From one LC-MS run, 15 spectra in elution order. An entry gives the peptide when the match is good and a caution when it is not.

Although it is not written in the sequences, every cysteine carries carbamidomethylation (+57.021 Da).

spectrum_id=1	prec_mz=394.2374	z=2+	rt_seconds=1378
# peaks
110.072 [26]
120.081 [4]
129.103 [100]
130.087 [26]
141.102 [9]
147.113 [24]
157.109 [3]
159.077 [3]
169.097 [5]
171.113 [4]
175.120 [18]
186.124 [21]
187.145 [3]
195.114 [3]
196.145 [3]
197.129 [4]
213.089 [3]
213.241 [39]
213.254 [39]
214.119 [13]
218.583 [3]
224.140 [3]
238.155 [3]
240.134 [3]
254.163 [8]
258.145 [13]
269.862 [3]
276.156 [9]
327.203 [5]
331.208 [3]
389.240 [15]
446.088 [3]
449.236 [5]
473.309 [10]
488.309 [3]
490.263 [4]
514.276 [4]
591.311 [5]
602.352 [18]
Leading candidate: GKNVLEK, 90%
Mass error: +0.4 ppm
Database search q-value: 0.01
Organism: Homo sapiens
Measured neutral mass: 786.460 Da
Matched peaks:
129.103,y1-H2O
130.087,y1-NH3
147.113,y1
169.097,b2-NH3
186.124,b2
258.145,y2-H2O
276.156,y2
327.203,internal NVL
389.240,y3
488.309,y4
602.352,y5

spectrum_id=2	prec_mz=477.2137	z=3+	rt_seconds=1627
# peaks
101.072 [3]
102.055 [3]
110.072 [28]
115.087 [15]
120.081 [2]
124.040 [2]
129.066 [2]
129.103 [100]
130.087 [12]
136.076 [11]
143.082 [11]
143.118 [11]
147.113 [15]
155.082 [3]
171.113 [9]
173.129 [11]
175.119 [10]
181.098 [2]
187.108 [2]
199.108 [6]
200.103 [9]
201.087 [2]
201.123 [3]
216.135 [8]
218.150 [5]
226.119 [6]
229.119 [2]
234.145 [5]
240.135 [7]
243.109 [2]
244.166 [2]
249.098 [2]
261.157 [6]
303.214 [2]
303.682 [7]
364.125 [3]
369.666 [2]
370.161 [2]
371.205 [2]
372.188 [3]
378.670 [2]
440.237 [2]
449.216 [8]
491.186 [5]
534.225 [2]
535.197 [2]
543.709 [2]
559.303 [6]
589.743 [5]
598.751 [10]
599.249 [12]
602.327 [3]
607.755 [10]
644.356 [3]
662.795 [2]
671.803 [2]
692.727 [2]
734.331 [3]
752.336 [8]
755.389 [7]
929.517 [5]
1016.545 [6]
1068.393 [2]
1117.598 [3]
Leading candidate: no peptide assigned
Measured neutral mass: 1428.619 Da

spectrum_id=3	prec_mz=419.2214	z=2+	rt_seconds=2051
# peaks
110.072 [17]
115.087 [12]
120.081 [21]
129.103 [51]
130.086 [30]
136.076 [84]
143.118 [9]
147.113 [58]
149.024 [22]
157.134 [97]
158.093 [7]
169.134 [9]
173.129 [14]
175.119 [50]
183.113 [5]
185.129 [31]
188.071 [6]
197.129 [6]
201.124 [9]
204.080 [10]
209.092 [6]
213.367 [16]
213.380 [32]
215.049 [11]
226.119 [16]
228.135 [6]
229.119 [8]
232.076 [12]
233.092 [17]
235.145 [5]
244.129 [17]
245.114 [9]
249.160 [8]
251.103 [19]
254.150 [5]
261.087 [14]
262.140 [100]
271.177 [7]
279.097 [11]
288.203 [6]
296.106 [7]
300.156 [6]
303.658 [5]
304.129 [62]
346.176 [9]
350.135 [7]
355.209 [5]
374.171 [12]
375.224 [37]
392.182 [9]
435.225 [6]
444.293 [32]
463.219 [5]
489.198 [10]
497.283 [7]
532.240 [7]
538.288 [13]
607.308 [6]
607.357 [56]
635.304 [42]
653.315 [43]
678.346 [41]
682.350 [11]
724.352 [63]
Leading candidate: LADLYDK, 70%
Measured neutral mass: 836.428 Da
Matched peaks:
129.103,y1-H2O
130.086,y1-NH3
136.076,Y immonium
147.113,y1
157.134,a2
185.129,b2
201.124,internal DL-CO
229.119,internal DL
244.129,y2-H2O
245.114,y2-NH3
251.103,internal YD-CO
262.140,y2
279.097,internal YD
300.156,b3
392.182,internal DLY
463.219,internal ADLY
538.288,y4
635.304,y5-H2O
653.315,y5
724.352,y6

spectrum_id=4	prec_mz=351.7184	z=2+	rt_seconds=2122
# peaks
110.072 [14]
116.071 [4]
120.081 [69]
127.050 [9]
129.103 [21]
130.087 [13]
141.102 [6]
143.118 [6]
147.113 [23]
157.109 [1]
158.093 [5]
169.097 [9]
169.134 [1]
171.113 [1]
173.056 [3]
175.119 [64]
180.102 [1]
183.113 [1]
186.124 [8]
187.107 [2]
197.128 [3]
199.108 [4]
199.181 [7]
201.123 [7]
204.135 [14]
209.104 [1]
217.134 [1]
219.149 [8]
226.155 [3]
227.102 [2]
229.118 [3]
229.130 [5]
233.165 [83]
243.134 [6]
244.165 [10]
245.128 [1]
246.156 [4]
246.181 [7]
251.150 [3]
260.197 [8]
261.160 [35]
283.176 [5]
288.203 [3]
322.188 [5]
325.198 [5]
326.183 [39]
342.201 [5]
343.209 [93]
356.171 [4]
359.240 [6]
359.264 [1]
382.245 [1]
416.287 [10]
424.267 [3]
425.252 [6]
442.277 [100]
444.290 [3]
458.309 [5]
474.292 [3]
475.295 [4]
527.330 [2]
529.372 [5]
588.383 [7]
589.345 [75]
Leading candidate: no reliable match
Measured neutral mass: 701.422 Da

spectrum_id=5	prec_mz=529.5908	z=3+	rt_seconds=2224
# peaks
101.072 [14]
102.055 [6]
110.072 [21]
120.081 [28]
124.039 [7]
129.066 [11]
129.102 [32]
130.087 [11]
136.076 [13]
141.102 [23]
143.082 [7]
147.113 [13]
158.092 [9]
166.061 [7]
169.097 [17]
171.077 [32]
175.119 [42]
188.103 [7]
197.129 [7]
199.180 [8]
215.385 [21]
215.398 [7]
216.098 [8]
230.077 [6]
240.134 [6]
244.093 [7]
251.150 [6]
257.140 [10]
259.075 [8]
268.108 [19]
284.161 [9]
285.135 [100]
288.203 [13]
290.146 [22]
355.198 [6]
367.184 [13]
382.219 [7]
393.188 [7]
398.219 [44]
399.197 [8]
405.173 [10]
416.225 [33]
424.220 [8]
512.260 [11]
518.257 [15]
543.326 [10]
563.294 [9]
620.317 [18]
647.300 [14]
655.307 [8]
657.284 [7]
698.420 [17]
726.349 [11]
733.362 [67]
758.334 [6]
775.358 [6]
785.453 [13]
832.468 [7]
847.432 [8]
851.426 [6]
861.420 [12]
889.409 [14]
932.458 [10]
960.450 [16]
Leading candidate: unidentified
Measured neutral mass: 1585.751 Da

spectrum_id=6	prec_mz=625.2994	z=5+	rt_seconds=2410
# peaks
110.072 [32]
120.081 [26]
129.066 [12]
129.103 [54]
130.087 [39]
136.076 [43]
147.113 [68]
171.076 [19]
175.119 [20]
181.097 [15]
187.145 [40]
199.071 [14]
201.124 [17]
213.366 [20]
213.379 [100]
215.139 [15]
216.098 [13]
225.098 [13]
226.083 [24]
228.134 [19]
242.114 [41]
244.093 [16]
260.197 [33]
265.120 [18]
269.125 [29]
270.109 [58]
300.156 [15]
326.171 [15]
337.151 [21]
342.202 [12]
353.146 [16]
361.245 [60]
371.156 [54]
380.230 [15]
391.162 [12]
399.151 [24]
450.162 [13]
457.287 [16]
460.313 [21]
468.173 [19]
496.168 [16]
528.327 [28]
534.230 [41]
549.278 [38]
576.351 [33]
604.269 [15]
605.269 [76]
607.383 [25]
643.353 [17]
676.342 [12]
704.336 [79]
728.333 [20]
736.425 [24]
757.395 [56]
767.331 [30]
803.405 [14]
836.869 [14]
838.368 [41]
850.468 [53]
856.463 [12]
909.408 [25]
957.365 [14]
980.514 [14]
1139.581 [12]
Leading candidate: no confident match
Measured neutral mass: 3121.461 Da
Several fragments fit a peptide of similar m/z: LDLAAYDQEGR [z=2] - y1 175.119, b3 342.202, y5 604.269, y6 767.331, y7 838.368, y8 909.408

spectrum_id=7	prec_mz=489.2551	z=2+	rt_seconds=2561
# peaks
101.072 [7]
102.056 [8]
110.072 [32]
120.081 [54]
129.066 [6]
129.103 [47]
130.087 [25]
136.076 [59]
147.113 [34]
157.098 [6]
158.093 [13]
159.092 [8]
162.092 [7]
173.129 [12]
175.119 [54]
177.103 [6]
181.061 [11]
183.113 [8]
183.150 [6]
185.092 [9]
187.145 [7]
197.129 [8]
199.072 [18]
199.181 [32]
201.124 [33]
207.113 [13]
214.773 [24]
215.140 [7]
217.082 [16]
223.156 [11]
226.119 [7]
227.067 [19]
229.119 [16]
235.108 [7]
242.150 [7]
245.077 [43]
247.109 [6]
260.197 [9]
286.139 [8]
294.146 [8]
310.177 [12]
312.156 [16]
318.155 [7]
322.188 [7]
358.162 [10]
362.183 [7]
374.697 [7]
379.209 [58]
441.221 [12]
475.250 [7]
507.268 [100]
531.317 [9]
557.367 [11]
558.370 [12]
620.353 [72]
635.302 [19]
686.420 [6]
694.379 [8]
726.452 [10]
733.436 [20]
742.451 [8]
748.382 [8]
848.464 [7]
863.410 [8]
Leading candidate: EDIIQGFR, 98%
Mass error: -2.2 ppm
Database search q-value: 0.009
Organism: Homo sapiens
Measured neutral mass: 976.496 Da
Matched peaks:
101.072,Q immonium
102.056,a1
120.081,F immonium
158.093,y1-NH3
175.119,y1
201.124,internal DI-CO
217.082,a2
227.067,b2-H2O
229.119,internal DI
242.150,internal IQ
245.077,b2
322.188,y2
358.162,b3
362.183,y3-NH3
379.209,y3
507.268,y4
620.353,y5
733.436,y6
848.464,y7

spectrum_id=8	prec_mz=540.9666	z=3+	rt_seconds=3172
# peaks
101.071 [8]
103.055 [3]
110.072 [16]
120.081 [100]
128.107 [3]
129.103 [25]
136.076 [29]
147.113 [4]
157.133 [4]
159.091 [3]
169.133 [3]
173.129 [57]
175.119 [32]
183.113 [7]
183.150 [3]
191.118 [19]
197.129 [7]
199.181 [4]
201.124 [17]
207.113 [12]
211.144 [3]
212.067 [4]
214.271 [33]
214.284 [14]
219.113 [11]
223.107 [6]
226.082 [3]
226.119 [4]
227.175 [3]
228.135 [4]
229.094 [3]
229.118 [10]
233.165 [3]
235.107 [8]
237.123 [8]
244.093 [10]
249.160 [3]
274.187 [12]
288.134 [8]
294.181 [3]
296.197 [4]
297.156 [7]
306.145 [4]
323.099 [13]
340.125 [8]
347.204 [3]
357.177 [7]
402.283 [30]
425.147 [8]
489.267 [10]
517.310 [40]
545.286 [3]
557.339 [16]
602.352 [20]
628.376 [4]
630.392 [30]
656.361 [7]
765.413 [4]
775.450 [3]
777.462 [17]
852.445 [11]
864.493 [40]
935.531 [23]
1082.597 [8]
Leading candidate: LKVEDALSYLDQVK, 90%
Mass error: +0.6 ppm
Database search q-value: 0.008
Measured neutral mass: 1619.878 Da
Matched peaks:
101.071,Q immonium
129.103,y1-H2O
136.076,Y immonium
147.113,y1
489.267,y4
602.352,y5
656.361,b6
765.413,y6
852.445,y7

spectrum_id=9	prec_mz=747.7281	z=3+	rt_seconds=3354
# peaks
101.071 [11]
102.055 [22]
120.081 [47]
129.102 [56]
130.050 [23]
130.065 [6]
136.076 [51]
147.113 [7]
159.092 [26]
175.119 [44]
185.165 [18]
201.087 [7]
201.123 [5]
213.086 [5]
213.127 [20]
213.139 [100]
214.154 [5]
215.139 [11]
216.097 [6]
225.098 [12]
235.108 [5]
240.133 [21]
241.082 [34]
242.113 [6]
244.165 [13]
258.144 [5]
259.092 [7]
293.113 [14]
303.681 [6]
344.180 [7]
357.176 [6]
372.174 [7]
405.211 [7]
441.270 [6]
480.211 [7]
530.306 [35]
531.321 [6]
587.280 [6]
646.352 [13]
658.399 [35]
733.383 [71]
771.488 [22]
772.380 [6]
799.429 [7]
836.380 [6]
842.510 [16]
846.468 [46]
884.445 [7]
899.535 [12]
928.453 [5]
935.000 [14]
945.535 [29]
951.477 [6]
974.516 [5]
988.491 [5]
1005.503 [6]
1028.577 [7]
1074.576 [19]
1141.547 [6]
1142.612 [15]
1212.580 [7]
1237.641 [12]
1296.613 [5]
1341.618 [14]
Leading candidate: no peptide assigned
Measured neutral mass: 2240.162 Da

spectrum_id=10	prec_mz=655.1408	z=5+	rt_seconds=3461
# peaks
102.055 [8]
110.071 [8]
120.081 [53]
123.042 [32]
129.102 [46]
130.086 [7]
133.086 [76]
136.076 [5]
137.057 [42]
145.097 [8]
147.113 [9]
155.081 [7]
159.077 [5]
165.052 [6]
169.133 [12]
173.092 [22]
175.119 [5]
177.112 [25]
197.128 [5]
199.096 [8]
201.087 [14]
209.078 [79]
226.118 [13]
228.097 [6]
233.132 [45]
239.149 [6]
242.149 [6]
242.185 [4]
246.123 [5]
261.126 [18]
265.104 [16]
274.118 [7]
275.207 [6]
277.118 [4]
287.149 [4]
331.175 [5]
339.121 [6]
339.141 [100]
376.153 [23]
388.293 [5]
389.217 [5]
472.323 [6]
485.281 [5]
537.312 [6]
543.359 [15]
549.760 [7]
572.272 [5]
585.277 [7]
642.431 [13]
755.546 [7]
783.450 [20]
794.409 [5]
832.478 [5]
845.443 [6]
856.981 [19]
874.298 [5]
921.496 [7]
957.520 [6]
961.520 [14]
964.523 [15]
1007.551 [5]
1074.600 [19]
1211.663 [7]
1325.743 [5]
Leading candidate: M[+15.9949]IDPVKEEASAATAEFLQLHLESVEELKK, 99%
Mass error: -0.5 ppm
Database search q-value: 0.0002
Organism: Homo sapiens
Measured neutral mass: 3270.668 Da
Matched peaks:
102.055,E immonium
110.071,H immonium
120.081,F immonium
129.102,y1-H2O
130.086,y1-NH3
147.113,y1
197.128,b2-CH4SO
233.132,a2
261.126,b2
275.207,y2
376.153,b3
388.293,y3
389.217,internal FLQ
549.760,b10-H2O^2
572.272,b5
585.277,b11-H2O^2
783.450,y13^2
832.478,y7
856.981,y14^2
921.496,y15^2
961.520,y8
1007.551,y17^2
1074.600,y9
1211.663,y10

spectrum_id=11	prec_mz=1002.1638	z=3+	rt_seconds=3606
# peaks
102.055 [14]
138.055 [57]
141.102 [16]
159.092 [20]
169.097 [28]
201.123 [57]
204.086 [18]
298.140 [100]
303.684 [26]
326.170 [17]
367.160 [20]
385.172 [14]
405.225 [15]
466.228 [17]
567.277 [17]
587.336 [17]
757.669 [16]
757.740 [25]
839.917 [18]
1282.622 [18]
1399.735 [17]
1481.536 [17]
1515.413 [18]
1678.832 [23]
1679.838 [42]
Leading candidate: unidentified
Measured neutral mass: 3003.470 Da

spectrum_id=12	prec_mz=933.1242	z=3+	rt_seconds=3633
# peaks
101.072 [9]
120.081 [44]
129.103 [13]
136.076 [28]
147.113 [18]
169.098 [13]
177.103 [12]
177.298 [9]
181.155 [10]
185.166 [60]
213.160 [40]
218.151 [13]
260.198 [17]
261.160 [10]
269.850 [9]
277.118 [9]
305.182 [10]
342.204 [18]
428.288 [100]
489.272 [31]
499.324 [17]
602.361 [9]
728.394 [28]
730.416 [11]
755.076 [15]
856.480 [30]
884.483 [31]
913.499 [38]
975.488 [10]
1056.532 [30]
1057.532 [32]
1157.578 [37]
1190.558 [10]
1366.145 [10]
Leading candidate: none found
Measured neutral mass: 2796.351 Da
Several fragments fit a peptide of similar m/z: IVEFLQSFDEITAM[+15.9949]TGDGVNDAPALK [z=3] - y1 147.113, b2 213.160, y2 260.198, b3 342.204, y4 428.288, b4 489.272, y5 499.324, y7 728.394, b6 730.416, y9 884.483, y11 1056.532, y12 1157.578

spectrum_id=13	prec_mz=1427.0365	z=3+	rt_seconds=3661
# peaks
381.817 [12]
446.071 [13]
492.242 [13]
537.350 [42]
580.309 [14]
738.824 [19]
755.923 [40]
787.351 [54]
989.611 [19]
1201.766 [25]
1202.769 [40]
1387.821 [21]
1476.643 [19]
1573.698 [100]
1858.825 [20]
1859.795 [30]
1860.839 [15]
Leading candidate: RPAVLPLLELVGESGNNTSTDGSLPSTPPPAEEEEDELYR, 60%
Measured neutral mass: 4278.088 Da
Matched peaks:
492.242,internal PPPAE
537.350,b5
580.309,y4
738.824,y12^2
787.351,y13^2
989.611,b9
1201.766,b11
1387.821,b13
1476.643,y12
1573.698,y13
1858.825,y16

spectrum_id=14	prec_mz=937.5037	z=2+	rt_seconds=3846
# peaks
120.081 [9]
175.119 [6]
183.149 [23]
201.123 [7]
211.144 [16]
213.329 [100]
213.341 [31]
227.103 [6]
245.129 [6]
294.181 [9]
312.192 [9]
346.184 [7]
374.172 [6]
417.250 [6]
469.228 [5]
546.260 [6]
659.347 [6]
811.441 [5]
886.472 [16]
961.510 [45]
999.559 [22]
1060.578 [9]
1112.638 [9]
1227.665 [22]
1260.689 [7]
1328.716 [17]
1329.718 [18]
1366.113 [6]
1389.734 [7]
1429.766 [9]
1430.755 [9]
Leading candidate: none found
Measured neutral mass: 1872.993 Da

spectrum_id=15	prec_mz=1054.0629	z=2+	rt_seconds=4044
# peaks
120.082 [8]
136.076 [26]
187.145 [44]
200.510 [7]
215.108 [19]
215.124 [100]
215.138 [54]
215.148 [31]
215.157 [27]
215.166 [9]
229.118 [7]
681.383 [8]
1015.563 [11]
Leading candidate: ITSAYNTDILLSHLNYLR, 60%
Measured neutral mass: 2106.111 Da
Matched peaks:
136.076,Y immonium
187.145,a2
215.138,b2
1015.563,y8

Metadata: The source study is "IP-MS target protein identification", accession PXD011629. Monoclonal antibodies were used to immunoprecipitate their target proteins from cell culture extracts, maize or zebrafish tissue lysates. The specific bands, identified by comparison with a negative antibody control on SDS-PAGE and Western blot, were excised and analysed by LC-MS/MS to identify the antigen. Proteolysis: trypsin. Fragmentation type: HCD.